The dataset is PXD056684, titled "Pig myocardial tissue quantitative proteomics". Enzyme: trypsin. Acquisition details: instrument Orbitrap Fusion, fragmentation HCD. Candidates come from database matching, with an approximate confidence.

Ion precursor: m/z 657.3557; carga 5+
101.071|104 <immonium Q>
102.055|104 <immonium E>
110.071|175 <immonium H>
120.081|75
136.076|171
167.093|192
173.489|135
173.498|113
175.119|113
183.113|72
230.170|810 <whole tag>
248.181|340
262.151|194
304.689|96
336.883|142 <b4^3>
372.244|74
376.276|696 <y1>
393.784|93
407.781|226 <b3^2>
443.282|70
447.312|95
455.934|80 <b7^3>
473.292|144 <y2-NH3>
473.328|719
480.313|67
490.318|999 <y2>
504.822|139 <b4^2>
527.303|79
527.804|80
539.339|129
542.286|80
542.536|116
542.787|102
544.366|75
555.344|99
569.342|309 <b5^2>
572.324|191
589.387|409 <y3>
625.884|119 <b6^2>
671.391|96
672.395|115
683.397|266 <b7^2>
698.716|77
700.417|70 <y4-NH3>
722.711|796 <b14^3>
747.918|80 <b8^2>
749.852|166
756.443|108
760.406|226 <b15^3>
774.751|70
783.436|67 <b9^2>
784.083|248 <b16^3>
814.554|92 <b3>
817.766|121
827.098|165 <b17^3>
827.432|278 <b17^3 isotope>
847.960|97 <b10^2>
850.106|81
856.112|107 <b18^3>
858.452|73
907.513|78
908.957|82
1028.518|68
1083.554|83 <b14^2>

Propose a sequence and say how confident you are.
  [TMT6plex]-K[TMT6plex]VQH[Carbamidomethyl]ELDEAEERADIAESQVNK[TMT6plex] [fairly confident, 90%]

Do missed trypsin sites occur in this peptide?
The enzyme failed to cut after K1 and R12, giving a count of 2.

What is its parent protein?
Myosin-7 (MYH7, P79293), residues 1898 to 1919; number of other genes with the same peptide: 21.

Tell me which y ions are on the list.
y1, y2 and y3.